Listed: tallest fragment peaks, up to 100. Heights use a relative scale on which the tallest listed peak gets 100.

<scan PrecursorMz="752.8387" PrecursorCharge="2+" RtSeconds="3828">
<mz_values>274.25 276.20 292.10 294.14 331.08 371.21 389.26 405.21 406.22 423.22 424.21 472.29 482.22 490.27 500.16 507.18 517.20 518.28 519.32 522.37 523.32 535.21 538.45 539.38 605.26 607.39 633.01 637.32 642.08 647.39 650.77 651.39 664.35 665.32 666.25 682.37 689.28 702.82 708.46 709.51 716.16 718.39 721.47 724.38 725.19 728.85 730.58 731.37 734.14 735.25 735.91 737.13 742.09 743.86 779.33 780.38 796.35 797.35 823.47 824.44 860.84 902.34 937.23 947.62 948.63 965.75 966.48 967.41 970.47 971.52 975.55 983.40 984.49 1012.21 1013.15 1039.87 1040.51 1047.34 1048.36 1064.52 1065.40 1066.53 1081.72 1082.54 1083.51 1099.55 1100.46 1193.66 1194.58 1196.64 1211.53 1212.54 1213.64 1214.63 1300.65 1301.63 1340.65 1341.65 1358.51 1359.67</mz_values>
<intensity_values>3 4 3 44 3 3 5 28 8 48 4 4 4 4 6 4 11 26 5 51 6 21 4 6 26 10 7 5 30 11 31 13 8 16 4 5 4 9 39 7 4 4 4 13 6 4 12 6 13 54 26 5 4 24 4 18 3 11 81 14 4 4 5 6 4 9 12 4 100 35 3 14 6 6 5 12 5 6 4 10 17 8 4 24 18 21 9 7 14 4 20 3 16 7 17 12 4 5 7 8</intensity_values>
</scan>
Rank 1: GFSNEFDWVEFK 99%
Mods: none
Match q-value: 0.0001
Precursor neutral mass: 1503.663 Da
Residues whose order the peaks leave open: F11-K12
Annotated peaks:
  970.47 y_7
  823.47 y_6
  522.37 y_4
  423.22 y_3
  294.14 y_2
  708.46 y_5
  971.52 y_7 isotope
  650.77 y_10++
  405.21 y_3-H2O
  518.28 b_5-NH3
  743.86 parent-H2O++
  1082.54 b_9
  535.21 b_5
  1099.55 y_8
  1211.53 b_10
  780.38 b_7-NH3
  1083.51 b_9 isotope
  1300.65 y_10
  1065.40 b_9-NH3
  1213.64 y_9
  665.32 b_6-NH3
  824.44 y_6 isotope
  983.40 b_8
  1194.58 b_10-NH3
  724.38 y_11++
  1301.63 y_10 isotope
  966.48 b_8-NH3
  797.35 b_7
  517.20 b_5-H2O
  607.39 y_9++
  1064.52 b_9-H2O
  1100.46 y_8 isotope
  1066.53 b_9-NH3 isotope
  664.35 b_6-H2O
  1214.63 y_9 isotope
  709.51 y_5 isotope
  984.49 b_8 isotope
  523.32 y_4 isotope
  519.32 b_5-NH3 isotope
  682.37 b_6
  1341.65 b_11-NH3
  389.26 b_4-NH3
  779.33 b_7-H2O
  666.25 b_6-NH3 isotope
  424.21 y_3 isotope
  1196.64 y_9-NH3
  967.41 b_8-NH3 isotope
  1340.65 b_11-H2O
  276.20 y_2-H2O
  507.18 a_5
  274.25 b_3-H2O
  1212.54 b_10 isotope
  292.10 b_3

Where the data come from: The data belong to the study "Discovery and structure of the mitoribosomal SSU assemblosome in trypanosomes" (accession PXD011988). Origin (species): Trypanosoma brucei brucei TREU927. Sample details: strain: TREU927; material: affinity-purified mitoribosomal small subunit assembly intermediate. Digestion of the proteins employed trypsin. The mass spectrometer was LTQ Orbitrap Elite. Fragment m/z values are accurate only to about 0.5.